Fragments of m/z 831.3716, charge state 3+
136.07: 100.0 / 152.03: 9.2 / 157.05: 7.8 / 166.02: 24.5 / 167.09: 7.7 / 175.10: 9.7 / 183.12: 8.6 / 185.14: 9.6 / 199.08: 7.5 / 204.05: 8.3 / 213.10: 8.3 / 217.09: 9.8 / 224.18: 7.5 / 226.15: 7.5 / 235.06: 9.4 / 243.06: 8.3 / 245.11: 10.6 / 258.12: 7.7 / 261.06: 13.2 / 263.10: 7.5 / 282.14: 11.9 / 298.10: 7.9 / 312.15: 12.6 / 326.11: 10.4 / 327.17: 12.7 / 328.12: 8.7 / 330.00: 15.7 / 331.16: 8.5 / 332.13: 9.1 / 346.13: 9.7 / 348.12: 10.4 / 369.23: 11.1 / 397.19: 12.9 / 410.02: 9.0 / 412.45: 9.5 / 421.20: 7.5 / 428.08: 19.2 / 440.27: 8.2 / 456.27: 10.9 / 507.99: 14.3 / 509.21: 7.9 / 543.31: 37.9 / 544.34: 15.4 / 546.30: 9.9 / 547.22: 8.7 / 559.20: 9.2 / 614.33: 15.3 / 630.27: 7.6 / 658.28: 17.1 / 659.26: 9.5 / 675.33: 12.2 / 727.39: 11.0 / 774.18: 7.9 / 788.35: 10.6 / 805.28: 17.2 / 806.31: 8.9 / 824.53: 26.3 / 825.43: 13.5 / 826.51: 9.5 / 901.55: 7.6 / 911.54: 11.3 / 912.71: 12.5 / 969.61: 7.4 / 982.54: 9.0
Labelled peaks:
543.31	y5
614.33	y6 +A
727.39	y7 +L
824.53	y8 +P
911.54	y9 +S
982.54	y10 +A
327.17	b4-H3PO4
559.20	b6-H3PO4
658.28	b7-H3PO4
805.28	b8-H3PO4
456.27	b5-H3PO4 or y9 2+
136.07	immonium Y
544.34	y5 iso1
659.26	b7-H3PO4 iso1
806.31	b8-H3PO4 iso1
825.43	y8 iso1
Proposed peptides:
#1 AGS(ph)EECVFYTDEVASPLAPDLAK [60%]
#2 AGSEECVFYT(ph)DEVASPLAPDLAK [25%]
#3 AGSEECVFY(ph)TDEVASPLAPDLAK [10%]
Protein match: Protein MTSS 2 (Mtss2, Q6P9S0); Protein positions: 573-595; Neutral mass: 2491.093 Da

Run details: Sample from Mus musculus. Instrument = Orbitrap Fusion Lumos. Low-resolution MS/MS; allow 0.5 m/z on fragment masses.